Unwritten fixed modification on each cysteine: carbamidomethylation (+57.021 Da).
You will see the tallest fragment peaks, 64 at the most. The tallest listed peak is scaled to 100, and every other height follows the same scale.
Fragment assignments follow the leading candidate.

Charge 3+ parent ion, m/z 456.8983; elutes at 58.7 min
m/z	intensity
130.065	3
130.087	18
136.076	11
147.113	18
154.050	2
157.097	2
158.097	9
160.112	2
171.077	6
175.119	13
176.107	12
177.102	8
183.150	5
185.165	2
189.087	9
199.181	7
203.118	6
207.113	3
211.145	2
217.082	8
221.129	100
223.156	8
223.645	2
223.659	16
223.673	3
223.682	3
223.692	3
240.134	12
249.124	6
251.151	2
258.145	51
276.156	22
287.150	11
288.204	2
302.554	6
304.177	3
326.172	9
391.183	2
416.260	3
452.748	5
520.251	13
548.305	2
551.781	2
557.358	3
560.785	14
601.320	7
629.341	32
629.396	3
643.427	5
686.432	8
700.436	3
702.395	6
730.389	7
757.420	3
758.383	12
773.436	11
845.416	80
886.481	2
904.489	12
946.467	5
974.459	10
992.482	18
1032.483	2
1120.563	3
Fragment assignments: {"147.113": "y1 +K", "276.156": "y2 +E", "391.183": "y3 +D", "601.320": "y5 +PL", "757.420": "y6 +R", "904.489": "y7 +F", "452.748": "y7++", "1120.563": "y9 +SE", "560.785": "y9++", "249.124": "b2 +TF", "130.087": "y1-NH3", "258.145": "y2-H2O", "886.481": "y7-H2O", "551.781": "y9-H2O++", "221.129": "a2", "326.172": "internal PLD", "520.251": "internal SEFR"}
Match: TFSEFRPLDEK
Posterior probability: 99%
Modified residues: none
Precursor error: +0.7 ppm
Share of listed intensity explained: 42%
Bond coverage: 7 of 10
Protein match: S-methyl-5-thioribose kinase (KK1_008044, A0A151U7P3)
Protein positions: 2-12
Species: Cajanus cajan
Residues whose order the peaks leave open: T1-F2, S3-E4, P7-L8

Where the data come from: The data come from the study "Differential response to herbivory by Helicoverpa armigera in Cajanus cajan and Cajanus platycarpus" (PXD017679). Biological source: Cajanus cajan. Leaf protein extraction, FASP digestion with trypsin, C18 stage-tip cleanup, LC-MS/MS on Q Exactive HF. Proteins were cut into peptides with trypsin. Instrument | Q Exactive HF.